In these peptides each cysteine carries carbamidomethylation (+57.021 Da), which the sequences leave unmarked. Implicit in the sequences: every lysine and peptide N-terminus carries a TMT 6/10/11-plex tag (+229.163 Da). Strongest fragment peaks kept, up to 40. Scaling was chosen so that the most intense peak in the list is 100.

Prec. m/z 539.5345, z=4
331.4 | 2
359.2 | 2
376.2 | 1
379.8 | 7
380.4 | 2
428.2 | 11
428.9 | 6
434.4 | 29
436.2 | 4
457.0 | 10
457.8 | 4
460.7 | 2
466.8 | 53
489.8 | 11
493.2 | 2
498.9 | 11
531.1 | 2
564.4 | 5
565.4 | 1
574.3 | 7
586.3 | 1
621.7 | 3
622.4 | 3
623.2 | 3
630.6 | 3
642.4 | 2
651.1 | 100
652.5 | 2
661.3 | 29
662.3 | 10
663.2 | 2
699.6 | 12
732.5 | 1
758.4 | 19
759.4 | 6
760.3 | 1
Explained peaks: 331.4 -> y(5)²⁺, 379.8 -> y(6)²⁺, 428.2 -> y(7)²⁺, 434.4 -> b(11)³⁺, 436.2 -> y(3), 457.0 -> y(8)²⁺, 466.8 -> b(12)³⁺, 564.4 -> y(4), 565.4 -> y(4) isotope, 622.4 -> b(10)²⁺, 651.1 -> b(11)²⁺, 661.3 -> y(5), 662.3 -> y(5) isotope, 699.6 -> b(12)²⁺, 758.4 -> y(6), 759.4 -> y(6) isotope
Putative IDs:
  GVPNHIHMGAGPPPQFNR (prob. 99%)
Molecular formula: C93[13C]4H148N29[15N]O24S | Theoretical neutral mass: 2154.1108 Da | Precursor error: -0.9 ppm | Share of listed intensity explained: 82% | Source protein: Protein CASC3 (Casc3, Q8K3W3) | Residues: 486-503 | Organism: Mus musculus | Order not shown by the fragments: G1-A10, F16-R18

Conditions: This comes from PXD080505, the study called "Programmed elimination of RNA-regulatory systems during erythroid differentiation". Species listed for the study: Homo sapiens and Mus musculus. Sample conditions: material: sorted blood reticulocytes; method: TMT multiplexed, SPS-MS3 with FAIMS; fraction: BPRP fraction 07. Protease for the digest: trypsin. The data were collected using CID fragmentation. Fragment m/z values are accurate only to about 0.5.